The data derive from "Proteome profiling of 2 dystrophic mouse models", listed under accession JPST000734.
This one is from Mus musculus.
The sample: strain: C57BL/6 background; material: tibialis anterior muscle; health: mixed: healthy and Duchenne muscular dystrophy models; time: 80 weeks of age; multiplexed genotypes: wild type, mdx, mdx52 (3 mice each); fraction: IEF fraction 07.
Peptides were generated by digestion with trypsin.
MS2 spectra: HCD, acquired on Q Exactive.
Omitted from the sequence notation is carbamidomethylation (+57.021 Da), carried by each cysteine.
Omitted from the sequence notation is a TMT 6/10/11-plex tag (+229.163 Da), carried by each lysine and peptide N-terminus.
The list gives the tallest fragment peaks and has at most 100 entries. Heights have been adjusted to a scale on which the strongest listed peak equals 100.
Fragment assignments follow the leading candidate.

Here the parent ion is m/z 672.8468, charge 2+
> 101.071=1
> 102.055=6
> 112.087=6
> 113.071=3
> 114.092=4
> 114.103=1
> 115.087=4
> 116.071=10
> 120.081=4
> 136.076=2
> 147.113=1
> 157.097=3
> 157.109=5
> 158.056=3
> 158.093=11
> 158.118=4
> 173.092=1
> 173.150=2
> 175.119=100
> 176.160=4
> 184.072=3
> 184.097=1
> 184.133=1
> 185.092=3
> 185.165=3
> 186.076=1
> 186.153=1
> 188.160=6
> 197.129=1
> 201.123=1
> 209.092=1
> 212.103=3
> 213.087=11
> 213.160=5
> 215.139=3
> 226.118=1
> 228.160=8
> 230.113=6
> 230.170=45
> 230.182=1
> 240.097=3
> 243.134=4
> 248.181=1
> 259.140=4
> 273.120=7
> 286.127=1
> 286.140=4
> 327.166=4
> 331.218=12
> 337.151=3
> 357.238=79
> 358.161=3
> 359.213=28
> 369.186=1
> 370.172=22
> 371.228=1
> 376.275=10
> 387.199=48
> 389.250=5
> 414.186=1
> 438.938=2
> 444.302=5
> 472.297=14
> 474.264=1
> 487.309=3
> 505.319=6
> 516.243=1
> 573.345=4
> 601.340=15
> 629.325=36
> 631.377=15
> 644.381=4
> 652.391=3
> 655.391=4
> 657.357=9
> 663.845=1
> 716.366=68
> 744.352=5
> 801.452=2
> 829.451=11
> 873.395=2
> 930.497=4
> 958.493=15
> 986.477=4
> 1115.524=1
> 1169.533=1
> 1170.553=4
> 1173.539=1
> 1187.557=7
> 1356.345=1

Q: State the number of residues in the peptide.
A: A total of 9 residues.

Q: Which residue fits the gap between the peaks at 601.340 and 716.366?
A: The residue mass of aspartate (D) is 115.027, which matches the gap of 115.026.

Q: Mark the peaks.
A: 175.119 (y1); 387.199 (y3); 516.243 (y4); 629.325 (y5); 744.352 (y6); 873.395 (y7); 986.477 (y8); 359.213 (b1); 472.297 (b2); 601.340 (b3); 716.366 (b4); 829.451 (b5); 958.493 (b6); 157.109 (y1-H2O); 158.093 (y1-NH3); 273.120 (y2-NH3); 369.186 (y3-H2O); 370.172 (y3-NH3); 331.218 (a1); 444.302 (a2); 573.345 (a3); 801.452 (a5); 930.497 (a6); 663.845 (precursor-H2O++); 185.092 (internal PD-CO); 213.087 (internal PD); 215.139 (internal LE-CO); 243.134 (internal LE); 358.161 (internal LED); 102.055 (imm E); 112.087 (imm R-NH3); 230.170 (whole tag)

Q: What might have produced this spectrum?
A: ELEDIEPDR [confident, 99%]

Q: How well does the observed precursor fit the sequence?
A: From the calculated m/z, 672.8459, an error of +1.4 ppm follows.